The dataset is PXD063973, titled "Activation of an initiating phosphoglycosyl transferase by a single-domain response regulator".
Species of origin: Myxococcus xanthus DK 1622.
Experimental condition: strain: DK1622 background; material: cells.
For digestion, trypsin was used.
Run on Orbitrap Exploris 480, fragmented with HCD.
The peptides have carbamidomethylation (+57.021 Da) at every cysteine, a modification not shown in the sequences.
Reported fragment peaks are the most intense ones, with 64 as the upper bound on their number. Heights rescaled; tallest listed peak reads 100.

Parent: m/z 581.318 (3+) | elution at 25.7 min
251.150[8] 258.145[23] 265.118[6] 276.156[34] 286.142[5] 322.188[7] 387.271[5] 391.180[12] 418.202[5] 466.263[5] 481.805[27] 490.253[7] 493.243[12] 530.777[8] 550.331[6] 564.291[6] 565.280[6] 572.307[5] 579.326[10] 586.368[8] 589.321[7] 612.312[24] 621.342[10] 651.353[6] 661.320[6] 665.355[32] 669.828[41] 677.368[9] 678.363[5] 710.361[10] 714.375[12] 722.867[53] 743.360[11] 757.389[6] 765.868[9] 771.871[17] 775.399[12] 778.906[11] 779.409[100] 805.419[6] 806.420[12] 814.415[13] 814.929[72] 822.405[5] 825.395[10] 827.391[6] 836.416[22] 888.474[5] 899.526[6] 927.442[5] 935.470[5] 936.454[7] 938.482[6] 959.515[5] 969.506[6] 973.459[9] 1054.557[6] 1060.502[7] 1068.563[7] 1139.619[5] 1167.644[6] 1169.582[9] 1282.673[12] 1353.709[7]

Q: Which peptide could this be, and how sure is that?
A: IALDGDADRLIVVDEK
Confidence: very strong, 99%
Other possibilities: none

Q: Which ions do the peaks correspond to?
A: 779.409 y14(2+); 814.929 y15(2+); 722.867 y13(2+); 276.156 y2; 665.355 y12(2+); 258.145 y2-H2O; 391.180 y3; 806.420 y15-NH3(2+); 579.326 y10(2+); 589.321 y5; 490.253 y4; 927.442 b9; 286.142 LDG internal

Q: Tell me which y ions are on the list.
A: y2, y3, y4, y5, y10, y12, y13, y14 and y15.